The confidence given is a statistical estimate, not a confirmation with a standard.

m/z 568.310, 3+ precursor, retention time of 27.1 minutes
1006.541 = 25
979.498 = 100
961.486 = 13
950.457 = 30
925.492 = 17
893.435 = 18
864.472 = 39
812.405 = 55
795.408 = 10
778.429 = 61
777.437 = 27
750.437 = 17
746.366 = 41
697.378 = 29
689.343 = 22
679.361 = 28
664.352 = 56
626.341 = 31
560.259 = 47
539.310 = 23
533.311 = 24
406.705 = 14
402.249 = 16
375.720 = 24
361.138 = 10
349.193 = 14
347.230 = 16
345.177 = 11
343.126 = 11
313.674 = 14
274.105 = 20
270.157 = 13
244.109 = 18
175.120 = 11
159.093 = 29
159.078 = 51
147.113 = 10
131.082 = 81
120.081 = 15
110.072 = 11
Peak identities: 175.120 y1 | 402.249 y3 | 539.310 y4 | 270.157 y4++ | 626.341 y5 | 313.674 y5++ | 697.378 y6 | 349.193 y6++ | 812.405 y7 | 406.705 y7++ | 925.492 y8 | 679.361 b5 | 778.429 b6 | 1006.541 b8 | 750.437 a6 | 110.072 imm H | 120.081 imm F
Leading candidate: IFRDFVIDASHNLR
Posterior probability: 99%
Calculated monoisotopic mass: 1701.8951 Da
Share of listed intensity explained: 36%
Protein: histidine kinase (C3Y92_16165, A0A4P6HN81)
Precursor neutral mass: 1701.908 Da
Order taken from the database: I1-F5, N12-L13
Another precursor seems to contribute: SADSIMWTVK, 2+, precursor 569.29. Ions: 147.113 y1 | 159.078 b2 | 274.105 b3 | 347.230 y3 | 361.138 b4 | 533.311 y4 | 664.352 y5 | 777.437 y6 | 864.472 y7 | 979.498 y8

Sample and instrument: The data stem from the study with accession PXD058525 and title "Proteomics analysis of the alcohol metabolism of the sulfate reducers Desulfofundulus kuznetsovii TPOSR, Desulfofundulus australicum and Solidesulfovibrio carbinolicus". Sample details: material: cells; genotype: wild type; treatment: electron donor: ethanol; dose: 20 mM; medium: sulfate basal medium with cobalt and vitamin B12; time: mid-exponential phase. Peptides were produced with trypsin as the protease. Acquired on Orbitrap Exploris 480 with HCD.